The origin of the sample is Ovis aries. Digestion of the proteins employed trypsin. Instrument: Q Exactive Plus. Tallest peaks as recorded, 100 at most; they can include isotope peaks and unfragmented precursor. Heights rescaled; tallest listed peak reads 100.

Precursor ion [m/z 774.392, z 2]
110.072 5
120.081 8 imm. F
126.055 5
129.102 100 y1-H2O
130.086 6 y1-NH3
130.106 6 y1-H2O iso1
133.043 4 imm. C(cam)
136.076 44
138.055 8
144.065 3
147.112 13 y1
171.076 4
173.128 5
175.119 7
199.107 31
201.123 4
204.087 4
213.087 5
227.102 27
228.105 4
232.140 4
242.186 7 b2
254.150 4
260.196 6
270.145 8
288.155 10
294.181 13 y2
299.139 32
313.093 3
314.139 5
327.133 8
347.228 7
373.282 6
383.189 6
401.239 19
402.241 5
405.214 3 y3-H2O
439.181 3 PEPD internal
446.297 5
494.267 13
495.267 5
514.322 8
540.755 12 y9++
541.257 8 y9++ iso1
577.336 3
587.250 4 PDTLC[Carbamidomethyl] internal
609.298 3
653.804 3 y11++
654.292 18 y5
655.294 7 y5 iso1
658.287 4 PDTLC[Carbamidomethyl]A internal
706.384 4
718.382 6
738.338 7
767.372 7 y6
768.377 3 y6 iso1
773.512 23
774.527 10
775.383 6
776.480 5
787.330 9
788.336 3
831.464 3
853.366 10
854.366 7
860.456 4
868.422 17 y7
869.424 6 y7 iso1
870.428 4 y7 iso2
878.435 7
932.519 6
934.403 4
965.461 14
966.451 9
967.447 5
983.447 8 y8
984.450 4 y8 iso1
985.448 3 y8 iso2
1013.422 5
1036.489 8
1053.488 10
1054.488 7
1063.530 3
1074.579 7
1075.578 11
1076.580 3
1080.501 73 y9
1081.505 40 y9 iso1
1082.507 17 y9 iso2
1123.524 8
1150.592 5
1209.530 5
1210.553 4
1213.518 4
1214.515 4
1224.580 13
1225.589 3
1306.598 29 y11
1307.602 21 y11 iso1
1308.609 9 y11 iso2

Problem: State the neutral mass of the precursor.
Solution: The m/z less the proton mass (1.00728), all multiplied by 2, is 1546.769 Da.

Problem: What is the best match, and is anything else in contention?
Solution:
1. LKPEPDTLC[Carbamidomethyl]AEFK - very strong, 99%

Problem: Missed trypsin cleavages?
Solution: It has none.

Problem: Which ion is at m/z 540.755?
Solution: That's y9++ at m/z 540.755, in other words the last 9 residues (PDTLCAEFK), charge 2+.

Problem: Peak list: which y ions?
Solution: y1, y2, y5, y6, y7, y8, y9 and y11.